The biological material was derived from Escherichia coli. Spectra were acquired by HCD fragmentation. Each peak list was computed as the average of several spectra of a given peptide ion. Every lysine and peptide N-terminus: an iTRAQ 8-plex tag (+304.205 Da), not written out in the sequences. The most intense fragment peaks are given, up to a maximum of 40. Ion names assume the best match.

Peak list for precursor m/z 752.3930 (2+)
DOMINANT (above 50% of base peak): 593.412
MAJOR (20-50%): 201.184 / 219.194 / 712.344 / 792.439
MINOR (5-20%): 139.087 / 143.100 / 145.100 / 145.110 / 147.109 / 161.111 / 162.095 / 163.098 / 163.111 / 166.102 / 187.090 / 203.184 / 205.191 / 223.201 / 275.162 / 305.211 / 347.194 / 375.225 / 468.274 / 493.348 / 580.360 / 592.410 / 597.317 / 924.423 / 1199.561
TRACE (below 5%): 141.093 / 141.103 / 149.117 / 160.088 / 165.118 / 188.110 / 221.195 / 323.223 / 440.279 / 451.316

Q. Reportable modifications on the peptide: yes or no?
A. Modifications to report: none.

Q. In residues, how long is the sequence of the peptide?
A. Residue count: 7.

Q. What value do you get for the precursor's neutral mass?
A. (m/z − 1.00728) × 2 = 1502.771 Da.

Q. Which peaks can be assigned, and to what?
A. 580.360 -> y2 | 792.439 -> y4 | 468.274 -> b1 | 597.317 -> b2 | 712.344 -> b3 | 924.423 -> b5 | 440.279 -> a1 | 305.211 -> cleaved tag

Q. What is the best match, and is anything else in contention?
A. YEDPDKE, 98%